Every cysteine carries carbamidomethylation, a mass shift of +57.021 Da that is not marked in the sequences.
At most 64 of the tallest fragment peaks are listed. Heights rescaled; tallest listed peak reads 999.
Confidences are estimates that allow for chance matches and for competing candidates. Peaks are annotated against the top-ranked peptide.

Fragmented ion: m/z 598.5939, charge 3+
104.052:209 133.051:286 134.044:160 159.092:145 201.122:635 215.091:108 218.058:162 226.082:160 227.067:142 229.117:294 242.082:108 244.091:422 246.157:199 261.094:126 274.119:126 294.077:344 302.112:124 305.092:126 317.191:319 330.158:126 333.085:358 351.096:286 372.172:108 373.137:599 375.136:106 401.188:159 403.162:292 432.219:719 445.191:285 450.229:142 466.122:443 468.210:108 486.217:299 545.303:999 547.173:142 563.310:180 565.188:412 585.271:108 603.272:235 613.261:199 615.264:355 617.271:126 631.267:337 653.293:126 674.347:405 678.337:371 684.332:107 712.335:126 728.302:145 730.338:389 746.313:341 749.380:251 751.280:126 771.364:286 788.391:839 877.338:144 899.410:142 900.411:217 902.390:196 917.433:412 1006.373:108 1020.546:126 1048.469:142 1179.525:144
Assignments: 246.157: y2 +AR, 317.191: y3 +A, 432.219: y4 +D, 545.303: y5 +L, 674.347: y6 +E, 788.391: y7 +N, 917.433: y8 +E, 1048.469: y9 +M, 1179.525: y10 +M, 244.091: b2 +DQ, 373.137: b3 +E, 486.217: b4 +I, 615.264: b5 +E, 746.313: b6 +M, 877.338: b7 +M, 1006.373: b8 +E, 771.364: y7-NH3, 899.410: y8-H2O, 900.411: y8-NH3, 226.082: b2-H2O, 227.067: b2-NH3, 468.210: b4-H2O, 728.302: b6-H2O, 201.122: int. LD-CO, 229.117: int. LD, 104.052: M immonium
Possible peptides: {"DQEIEMMENELDAAR": "99%"}
Modified residues: none
Precursor mass error: -0.5 ppm
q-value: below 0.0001
Source protein: Testis specific 10 (TSGA10, A0A8D1HWX1)
Location: 727-741
Species: Sus scrofa
Precursor neutral mass: 1792.760 Da
Order taken from the database: D1-Q2, A14-R15

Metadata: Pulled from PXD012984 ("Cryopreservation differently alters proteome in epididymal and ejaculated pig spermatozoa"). The sample was obtained from Sus scrofa domesticus. The digestion used trypsin. Recorded on TripleTOF 5600.